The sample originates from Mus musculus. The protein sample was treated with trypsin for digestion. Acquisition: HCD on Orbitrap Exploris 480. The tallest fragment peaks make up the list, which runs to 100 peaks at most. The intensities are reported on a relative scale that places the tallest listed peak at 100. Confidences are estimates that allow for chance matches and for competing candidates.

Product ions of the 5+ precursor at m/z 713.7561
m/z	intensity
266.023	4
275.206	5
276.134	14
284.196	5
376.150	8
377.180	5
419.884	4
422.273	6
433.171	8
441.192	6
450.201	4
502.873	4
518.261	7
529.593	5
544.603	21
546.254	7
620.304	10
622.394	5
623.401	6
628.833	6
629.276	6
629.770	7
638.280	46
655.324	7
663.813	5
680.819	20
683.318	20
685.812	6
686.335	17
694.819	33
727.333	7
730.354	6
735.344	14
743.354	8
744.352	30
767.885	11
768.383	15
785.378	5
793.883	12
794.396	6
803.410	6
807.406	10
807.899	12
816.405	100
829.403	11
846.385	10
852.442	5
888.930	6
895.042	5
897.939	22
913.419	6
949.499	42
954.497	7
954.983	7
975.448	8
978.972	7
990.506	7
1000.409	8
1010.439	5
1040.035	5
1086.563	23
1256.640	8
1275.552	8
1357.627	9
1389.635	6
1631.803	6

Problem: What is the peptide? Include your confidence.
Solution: FQTKDPEEQGDIVVALYPYDGIHPDDLSFKK
Confidence in the match: 99%

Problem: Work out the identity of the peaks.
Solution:
mz,ion
816.41,y14^2+
638.28,b11^2+
949.50,y8
694.82,b12^2+
744.35,b13^2+
1086.56,y9
897.94,y15^2+
544.60,y14^3+
683.32,int. PYDGIH
768.38,y13^2+ 13C
276.13,b2
735.34,b13-H2O^2+
807.90,y14-NH3^2+
793.88,b14^2+
829.40,b15^2+
767.89,y13^2+
620.30,b5
807.41,y14-H2O^2+
846.39,b7
433.17,int. PYDG
376.15,int. PYD
975.45,b8
1275.55,b11
1256.64,y11
954.50,y16^2+
629.77,b11-NH3^2+
546.25,int. PYDGI
685.81,b12-H2O^2+
1631.80,y14
628.83,y11^2+
422.27,y3
888.93,y15-H2O^2+
629.28,b11-H2O^2+
622.39,y5
377.18,b3
284.20,int. VAL
785.38,b14-NH3^2+
852.44,y7
275.21,y2

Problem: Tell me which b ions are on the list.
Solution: b2, b3, b5, b7, b8, b11, b12, b13, b14 and b15.

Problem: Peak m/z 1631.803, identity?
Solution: That's y14 at m/z 1631.803, in other words the last 14 residues (PYDGIHPDDLSFKK), charge 1+.

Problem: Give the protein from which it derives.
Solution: Tyrosine-protein kinase Lyn (Lyn, P25911), residues 56 to 86.

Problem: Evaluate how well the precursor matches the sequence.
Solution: The m/z calculates to 713.7565, so the error is -0.5 ppm.